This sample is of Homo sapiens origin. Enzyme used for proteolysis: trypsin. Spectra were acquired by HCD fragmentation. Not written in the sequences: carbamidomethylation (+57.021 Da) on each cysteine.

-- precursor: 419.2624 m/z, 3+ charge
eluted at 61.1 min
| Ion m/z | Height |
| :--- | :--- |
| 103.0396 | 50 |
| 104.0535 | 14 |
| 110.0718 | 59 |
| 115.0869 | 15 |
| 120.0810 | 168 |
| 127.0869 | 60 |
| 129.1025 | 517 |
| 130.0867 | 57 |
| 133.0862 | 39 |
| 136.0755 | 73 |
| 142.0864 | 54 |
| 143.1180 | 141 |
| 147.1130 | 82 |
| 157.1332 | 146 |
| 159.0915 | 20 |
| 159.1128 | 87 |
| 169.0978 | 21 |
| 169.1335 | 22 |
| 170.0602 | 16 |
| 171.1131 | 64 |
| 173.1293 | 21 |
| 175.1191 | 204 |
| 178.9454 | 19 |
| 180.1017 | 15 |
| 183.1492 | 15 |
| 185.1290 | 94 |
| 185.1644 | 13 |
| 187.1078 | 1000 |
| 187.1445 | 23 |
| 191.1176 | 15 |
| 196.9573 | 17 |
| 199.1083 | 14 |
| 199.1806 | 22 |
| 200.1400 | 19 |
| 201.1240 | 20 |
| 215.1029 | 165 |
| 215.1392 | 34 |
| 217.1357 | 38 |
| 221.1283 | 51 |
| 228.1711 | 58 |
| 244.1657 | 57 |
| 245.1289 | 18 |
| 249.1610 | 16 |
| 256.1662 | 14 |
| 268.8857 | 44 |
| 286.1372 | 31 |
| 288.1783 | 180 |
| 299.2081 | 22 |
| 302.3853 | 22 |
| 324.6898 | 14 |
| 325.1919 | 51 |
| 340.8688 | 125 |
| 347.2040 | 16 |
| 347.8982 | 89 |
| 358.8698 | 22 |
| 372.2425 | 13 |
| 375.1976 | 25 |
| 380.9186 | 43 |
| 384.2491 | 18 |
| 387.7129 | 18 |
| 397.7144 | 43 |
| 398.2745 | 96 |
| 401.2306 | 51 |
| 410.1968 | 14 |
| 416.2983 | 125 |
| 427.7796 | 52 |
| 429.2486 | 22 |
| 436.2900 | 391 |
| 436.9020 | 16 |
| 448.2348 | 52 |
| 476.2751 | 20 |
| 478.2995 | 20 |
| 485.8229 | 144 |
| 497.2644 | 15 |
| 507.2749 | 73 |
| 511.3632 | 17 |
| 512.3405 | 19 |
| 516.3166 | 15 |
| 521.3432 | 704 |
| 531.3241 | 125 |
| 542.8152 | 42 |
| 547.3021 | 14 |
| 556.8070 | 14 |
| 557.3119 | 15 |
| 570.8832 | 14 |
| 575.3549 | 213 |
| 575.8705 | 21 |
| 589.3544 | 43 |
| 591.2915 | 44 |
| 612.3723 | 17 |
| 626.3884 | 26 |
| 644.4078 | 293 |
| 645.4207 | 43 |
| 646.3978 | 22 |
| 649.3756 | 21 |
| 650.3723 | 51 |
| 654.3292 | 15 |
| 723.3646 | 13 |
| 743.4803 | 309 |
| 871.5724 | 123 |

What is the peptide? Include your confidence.
DVAVKVIDKLR
Estimated confidence: 99%

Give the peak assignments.
143.1180 internal-VA-CO, 171.1131 internal-VA, 175.1191 y1, 187.1078 a2, 200.1400 y3-NH3²⁺, 215.1029 b2, 228.1711 internal-VK, 286.1372 b3, 299.2081 internal-AVK, 347.8982 y9³⁺, 372.2425 y6²⁺, 380.9186 y10³⁺, 398.2745 internal-VAVK, 416.2983 y3, 427.7796 y7-NH3²⁺, 436.2900 y7²⁺, 476.2751 b9-NH3²⁺, 485.8229 y8²⁺, 512.3405 y9-H2O²⁺, 521.3432 y9²⁺, 531.3241 y4, 612.3723 b6, 644.4078 y5, 743.4803 y6, 871.5724 y7